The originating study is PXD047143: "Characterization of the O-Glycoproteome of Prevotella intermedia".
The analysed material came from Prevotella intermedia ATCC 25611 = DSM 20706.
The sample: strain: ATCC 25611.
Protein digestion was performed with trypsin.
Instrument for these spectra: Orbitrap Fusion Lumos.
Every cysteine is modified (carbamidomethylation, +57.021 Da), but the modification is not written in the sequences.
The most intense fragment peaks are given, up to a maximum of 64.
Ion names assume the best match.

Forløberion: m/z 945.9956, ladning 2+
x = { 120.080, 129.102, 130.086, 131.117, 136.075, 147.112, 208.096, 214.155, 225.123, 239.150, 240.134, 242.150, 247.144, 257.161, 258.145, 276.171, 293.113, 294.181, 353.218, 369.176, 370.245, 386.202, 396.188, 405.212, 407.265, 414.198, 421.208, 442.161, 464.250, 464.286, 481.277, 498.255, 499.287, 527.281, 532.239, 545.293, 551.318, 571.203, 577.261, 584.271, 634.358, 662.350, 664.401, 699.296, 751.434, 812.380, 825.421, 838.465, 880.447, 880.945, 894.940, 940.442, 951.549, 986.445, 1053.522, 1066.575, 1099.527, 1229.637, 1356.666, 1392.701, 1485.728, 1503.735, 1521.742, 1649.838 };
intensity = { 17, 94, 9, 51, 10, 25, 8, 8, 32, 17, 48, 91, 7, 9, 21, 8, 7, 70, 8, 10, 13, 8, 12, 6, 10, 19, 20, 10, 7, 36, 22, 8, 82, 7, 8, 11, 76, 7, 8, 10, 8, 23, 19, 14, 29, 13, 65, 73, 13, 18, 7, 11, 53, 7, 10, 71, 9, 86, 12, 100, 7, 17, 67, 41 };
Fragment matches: 147.112 = y1 +K; 294.181 = y2 +F; 407.265 = y3 +I; 464.286 = y4 +G; 551.318 = y5 +S; 664.401 = y6 +I; 751.434 = y7 +S; 838.465 = y8 +S; 951.549 = y9 +I; 1066.575 = y10 +D; 1229.637 = y11 +Y; 1392.701 = y12 +Y; 1521.742 = y13 +E; 1649.838 = y14 +K; 242.150 = b2 +LQ; 370.245 = b3 +K; 499.287 = b4 +E; 662.350 = b5 +Y; 825.421 = b6 +Y; 940.442 = b7 +D; 1053.522 = b8 +I; 129.102 = y1-18; 130.086 = y1-17; 276.171 = y2-18; 1503.735 = y13-18; 880.447 = y15-18^2; 880.945 = y15-17^2; 225.123 = b2-17; 353.218 = b3-17; 481.277 = b4-18; 214.155 = a2; 634.358 = a5; 240.134 = int. KE-18; 257.161 = int. QK; 258.145 = int. KE; 293.113 = int. EY; 386.202 = int. QKE; 405.212 = int. SGIF; 421.208 = int. KEY; 442.161 = int. YYD; 571.203 = int. EYYD; 584.271 = int. KEYY; 120.080 = imm. F; 136.075 = imm. Y
Candidates:
  LQKEYYDISSISGIFK - 99%
Modifications: none
Calculated mass: 1889.9775 Da
Precursor mass error: -0.4 ppm
Share of listed intensity explained: 86%
Bonds covered: 14 of 15
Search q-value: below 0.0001
Order not fixed by the main ion series: L1-Q2